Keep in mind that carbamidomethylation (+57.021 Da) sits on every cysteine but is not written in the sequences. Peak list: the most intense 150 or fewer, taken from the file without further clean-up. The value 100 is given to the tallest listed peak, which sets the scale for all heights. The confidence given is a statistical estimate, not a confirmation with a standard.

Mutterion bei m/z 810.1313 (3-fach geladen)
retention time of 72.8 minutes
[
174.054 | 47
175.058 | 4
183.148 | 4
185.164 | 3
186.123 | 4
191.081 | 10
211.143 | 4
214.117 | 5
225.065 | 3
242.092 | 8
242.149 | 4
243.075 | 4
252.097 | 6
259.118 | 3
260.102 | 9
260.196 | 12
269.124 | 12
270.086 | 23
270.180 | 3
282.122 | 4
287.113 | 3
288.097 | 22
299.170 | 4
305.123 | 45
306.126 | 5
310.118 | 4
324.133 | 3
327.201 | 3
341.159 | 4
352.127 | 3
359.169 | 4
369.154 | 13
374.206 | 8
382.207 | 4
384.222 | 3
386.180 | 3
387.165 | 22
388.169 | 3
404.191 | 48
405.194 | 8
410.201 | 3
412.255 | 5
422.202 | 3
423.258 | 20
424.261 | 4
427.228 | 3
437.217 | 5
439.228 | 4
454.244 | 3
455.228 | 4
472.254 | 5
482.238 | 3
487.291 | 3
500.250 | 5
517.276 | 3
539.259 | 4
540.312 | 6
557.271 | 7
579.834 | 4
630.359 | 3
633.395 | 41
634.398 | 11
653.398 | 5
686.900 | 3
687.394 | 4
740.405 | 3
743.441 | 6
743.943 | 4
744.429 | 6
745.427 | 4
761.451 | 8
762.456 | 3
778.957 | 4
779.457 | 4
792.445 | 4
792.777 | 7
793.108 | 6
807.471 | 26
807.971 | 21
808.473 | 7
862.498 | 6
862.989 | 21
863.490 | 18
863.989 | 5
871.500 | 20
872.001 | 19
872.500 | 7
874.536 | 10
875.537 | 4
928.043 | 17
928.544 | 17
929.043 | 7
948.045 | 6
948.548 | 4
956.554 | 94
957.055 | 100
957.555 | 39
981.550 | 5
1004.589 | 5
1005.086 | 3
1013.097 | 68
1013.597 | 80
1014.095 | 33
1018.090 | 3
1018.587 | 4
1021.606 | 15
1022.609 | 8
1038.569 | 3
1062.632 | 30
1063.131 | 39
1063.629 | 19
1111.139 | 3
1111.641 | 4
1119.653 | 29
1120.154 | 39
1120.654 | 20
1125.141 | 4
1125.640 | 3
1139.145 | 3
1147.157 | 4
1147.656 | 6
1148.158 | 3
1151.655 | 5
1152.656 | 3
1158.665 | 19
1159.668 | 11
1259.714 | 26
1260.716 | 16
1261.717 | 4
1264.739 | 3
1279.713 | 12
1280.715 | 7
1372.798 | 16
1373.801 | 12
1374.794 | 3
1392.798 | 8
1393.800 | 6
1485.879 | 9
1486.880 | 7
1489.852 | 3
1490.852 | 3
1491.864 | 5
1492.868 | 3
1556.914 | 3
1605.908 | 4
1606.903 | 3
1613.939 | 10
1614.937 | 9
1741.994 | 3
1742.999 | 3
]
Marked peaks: y2 +LK = 260.196, y3 +Y = 423.258, y5 +PI = 633.395, y6 +Q = 761.451, y7 +L = 874.536, y8 +F = 1021.606, y9 +H = 1158.665, y9^2 = 579.834, y10 +T = 1259.714, y10^2 = 630.359, y11 +L = 1372.798, y11^2 = 686.900, y12 +L = 1485.879, y12^2 = 743.441, y13 +A = 1556.914, y13^2 = 778.957, y14 +G = 1613.939, y14^2 = 807.471, y15 +Q = 1741.994, y15^2 = 871.500, y16^2 +L = 928.043, y17^2 +G = 956.554, y18^2 +L = 1013.097, y19^2 +V = 1062.632, y20^2 +N = 1119.653, b2 +W(+3.99)N = 305.123, b3 +V = 404.191, b4 +L = 517.276, y6-NH3 = 744.429, y15-H2O^2 = 862.498, y15-NH3^2 = 862.989, y17-NH3^2 = 948.045, y20-NH3^2 = 1111.139, b2-H2O = 287.113, b2-NH3 = 288.097, b3-H2O = 386.180, b3-NH3 = 387.165, b4-NH3 = 500.250, b5-NH3 = 557.271, b10-H2O = 1038.569, b11-H2O = 1151.655, int PI-CO = 183.148, int NV-CO = 186.123, int PI = 211.143, int NV = 214.117, int LQ = 242.149, int VLG = 270.180, int GLQ = 299.170, int NVL = 327.201, int PIY = 374.206, int NVLG = 384.222, int LGLQ = 412.255, int PIYL = 487.291, b2 M+1 = 306.126, b3-NH3 M+1 = 388.169, b3 M+1 = 405.194, y3 M+1 = 424.261, y5 M+1 = 634.398, y12^2 M+1 = 743.943, y6-NH3 M+1 = 745.427, y6 M+1 = 762.456, y13^2 M+1 = 779.457, y14^2 M+1 = 807.971, y14^2 M+2 = 808.473, y15-NH3^2 M+1 = 863.490, y15-NH3^2 M+2 = 863.989, y15^2 M+1 = 872.001, y15^2 M+2 = 872.500, y7 M+1 = 875.537, y16^2 M+1 = 928.544, y16^2 M+2 = 929.043, y17-NH3^2 M+1 = 948.548, y17^2 M+1 = 957.055, y17^2 M+2 = 957.555, y18^2 M+1 = 1013.597, y18^2 M+2 = 1014.095, y8 M+1 = 1022.609, y19^2 M+1 = 1063.131, y19^2 M+2 = 1063.629, y20-NH3^2 M+1 = 1111.641, y20^2 M+1 = 1120.154, y20^2 M+2 = 1120.654, b11-H2O M+1 = 1152.656, y9 M+1 = 1159.668, y10 M+1 = 1260.716, y10 M+2 = 1261.717, y11 M+1 = 1373.801, y11 M+2 = 1374.794, y12 M+1 = 1486.880, y14 M+1 = 1614.937, y15 M+1 = 1742.999
Top candidate: W(+3.99)NVLGLQGALLTHFLQPIYLK
ID confidence: probable
Molecular formula: C117H182N28O28 | Calculated monoisotopic mass: 2427.3678 Da | Precursor error: +1.7 ppm | Bond coverage: 18 of 20 | From protein: Double-stranded RNA-specific adenosine deaminase (ADAR, P55265) | Location: 1043-1063 | Organism: Homo sapiens | Precursor neutral mass: 2427.372 Da | Stretches of unproven order: P17-I18, L20-K21

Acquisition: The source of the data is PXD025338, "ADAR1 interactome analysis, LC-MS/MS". The sample was sourced from Homo sapiens. Sample conditions: strain: HEK-293T; material: cells. Digestion was done with trypsin. The mass spectrometer used was Q Exactive, with HCD as the fragmentation method.